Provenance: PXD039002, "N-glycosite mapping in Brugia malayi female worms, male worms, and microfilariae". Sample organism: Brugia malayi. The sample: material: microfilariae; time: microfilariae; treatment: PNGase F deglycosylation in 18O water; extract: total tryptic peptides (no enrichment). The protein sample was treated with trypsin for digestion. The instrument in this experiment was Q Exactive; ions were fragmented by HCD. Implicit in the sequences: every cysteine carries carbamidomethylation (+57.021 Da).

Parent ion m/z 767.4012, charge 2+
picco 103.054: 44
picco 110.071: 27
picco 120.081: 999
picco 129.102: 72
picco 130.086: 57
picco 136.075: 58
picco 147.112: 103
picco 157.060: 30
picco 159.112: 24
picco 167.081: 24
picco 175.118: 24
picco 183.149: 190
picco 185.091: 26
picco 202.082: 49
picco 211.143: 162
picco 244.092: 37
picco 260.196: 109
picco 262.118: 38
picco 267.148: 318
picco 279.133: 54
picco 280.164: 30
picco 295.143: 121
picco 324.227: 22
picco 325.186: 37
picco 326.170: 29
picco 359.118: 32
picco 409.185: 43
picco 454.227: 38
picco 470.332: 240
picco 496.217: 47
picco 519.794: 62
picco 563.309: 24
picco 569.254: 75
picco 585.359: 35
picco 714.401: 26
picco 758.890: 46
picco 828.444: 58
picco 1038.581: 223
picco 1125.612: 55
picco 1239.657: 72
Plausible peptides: {"FFNSPLNEDPIIK": "firm"}
PTMs: none
Theoretical neutral mass: 1532.7875 Da
Matched intensity: 92%
Backbone bonds with an ion: 9 of 12
Observed mass: 1532.788 Da
Identified fragments: {"147.112": "y1", "260.196": "y2", "470.332": "y4", "585.359": "y5", "714.401": "y6", "828.444": "y7", "1038.581": "y9", "519.794": "y9²⁺", "1125.612": "y10", "563.309": "y10²⁺", "1239.657": "y11", "295.143": "b2", "409.185": "b3", "496.217": "b4", "129.102": "y1-H2O", "130.086": "y1-NH3", "267.148": "a2", "758.890": "prec-NH3²⁺", "167.081": "internal-SP-H2O", "183.149": "internal-PL-CO", "185.091": "internal-SP", "202.082": "internal-NS", "211.143": "internal-PL", "244.092": "internal-NE", "262.118": "internal-FN", "324.227": "internal-PII", "325.186": "internal-PLN", "326.170": "internal-DPI", "359.118": "internal-NED", "454.227": "internal-PLNE", "569.254": "internal-PLNED", "120.081": "immonium F"}